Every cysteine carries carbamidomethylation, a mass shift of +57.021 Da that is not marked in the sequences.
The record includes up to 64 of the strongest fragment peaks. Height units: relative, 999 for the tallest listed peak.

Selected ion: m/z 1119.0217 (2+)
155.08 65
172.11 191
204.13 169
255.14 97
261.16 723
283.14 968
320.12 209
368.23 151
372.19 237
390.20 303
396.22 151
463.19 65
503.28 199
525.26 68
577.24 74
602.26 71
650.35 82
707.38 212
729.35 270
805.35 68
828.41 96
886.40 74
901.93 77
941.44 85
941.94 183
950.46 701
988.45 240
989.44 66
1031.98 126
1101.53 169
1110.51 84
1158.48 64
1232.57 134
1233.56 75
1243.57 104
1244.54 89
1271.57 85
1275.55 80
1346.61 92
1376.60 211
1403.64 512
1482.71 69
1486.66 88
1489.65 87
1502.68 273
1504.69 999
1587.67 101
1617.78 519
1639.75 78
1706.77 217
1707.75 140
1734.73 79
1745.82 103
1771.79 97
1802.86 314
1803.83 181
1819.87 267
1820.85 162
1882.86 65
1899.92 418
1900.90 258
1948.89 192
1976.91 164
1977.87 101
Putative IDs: no confident match
Precursor neutral mass: 2236.029 Da

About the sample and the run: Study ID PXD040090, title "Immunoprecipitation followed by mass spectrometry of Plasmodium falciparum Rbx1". Organism of origin: Plasmodium falciparum 3D7. Conditions of this sample: treatment: Myc-Trap immunoprecipitation; extract: anti-Myc immunoprecipitate eluate. Protease used: trypsin. MS2 spectra: HCD, acquired on Q Exactive HF.